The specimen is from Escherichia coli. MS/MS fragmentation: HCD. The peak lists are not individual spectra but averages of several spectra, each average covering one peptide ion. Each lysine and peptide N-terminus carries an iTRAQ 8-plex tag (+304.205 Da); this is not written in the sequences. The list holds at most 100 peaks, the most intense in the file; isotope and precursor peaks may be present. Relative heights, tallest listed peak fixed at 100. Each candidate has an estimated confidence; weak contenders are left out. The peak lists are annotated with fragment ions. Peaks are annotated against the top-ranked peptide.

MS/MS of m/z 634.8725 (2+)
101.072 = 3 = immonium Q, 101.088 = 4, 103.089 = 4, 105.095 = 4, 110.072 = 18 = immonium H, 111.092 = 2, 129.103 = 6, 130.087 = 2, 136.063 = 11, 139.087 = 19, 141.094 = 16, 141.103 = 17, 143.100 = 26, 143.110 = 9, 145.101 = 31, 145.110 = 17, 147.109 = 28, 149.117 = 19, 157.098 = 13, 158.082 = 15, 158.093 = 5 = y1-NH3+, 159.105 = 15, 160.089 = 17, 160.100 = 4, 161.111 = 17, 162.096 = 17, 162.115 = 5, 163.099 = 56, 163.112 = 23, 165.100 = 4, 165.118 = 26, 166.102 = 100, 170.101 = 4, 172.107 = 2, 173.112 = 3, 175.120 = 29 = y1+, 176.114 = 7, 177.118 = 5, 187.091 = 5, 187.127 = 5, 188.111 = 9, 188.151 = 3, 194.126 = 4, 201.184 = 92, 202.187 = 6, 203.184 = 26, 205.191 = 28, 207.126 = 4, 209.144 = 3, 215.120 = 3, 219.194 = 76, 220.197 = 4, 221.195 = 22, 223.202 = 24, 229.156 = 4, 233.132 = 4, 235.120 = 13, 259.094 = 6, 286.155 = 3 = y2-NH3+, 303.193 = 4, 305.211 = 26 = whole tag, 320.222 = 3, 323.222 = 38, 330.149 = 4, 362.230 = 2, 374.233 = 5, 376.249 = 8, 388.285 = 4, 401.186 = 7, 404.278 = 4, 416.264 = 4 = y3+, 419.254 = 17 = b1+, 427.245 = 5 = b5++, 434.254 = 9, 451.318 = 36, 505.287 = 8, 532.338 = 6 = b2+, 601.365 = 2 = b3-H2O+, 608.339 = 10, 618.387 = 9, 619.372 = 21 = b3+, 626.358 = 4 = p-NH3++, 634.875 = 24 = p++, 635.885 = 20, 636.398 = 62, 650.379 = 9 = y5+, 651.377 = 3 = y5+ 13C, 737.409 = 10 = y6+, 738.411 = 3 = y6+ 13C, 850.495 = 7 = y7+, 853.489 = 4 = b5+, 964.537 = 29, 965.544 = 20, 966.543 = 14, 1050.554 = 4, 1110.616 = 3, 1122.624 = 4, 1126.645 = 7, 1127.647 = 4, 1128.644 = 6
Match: NISPHLQR (90%)
Molecular formula: C48[13C]7H93N18[15N]O15; Matched intensity: 14%; Bond coverage: 5 of 7; Protein: UPF0227 protein YcfP (ycfP, P0A8E1); Residues: 165-172; Order not fixed by the main ion series: P4-H5, L6-Q7